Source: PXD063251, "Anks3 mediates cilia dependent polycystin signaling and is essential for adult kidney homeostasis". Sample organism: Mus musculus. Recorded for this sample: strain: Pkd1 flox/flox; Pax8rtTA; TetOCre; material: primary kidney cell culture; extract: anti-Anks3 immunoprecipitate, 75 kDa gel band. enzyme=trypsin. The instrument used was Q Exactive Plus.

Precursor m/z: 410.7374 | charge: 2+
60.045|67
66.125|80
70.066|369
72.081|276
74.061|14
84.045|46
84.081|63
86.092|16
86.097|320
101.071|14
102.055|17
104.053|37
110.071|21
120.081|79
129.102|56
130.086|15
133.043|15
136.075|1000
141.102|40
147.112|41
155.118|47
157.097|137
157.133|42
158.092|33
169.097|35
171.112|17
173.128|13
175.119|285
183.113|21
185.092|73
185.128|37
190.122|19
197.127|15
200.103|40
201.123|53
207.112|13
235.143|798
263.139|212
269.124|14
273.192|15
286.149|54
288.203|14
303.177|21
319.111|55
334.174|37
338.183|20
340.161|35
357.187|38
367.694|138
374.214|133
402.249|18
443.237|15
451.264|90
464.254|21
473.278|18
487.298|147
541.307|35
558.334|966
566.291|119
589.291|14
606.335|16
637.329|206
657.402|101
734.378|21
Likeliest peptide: YVALAQR
Estimated confidence: very strong, 99%
Molecular formula: C37H61N11O10; Mass error: -0.0 ppm; Intensity explained: 68%; Bonds covered: 6 of 6; Observed mass: 819.460 Da; Specificity: one end was not made by the enzyme; Order not fixed by the main ion series: none
Assigned peaks: 175.119 y1 +R; 303.177 y2 +Q; 374.214 y3 +A; 487.298 y4 +L; 558.334 y5 +A; 657.402 y6 +V; 263.139 b2 +YV; 334.174 b3 +A; 158.092 y1-NH3; 286.149 y2-NH3; 357.187 y3-NH3; 541.307 y5-NH3; 235.143 a2; 157.133 internal AL-CO; 171.112 internal VA; 185.128 internal AL; 200.103 internal AQ; 72.081 V immonium; 84.045 Q-NH3 immonium; 86.097 L/I immonium; 101.071 Q immonium; 136.075 Y immonium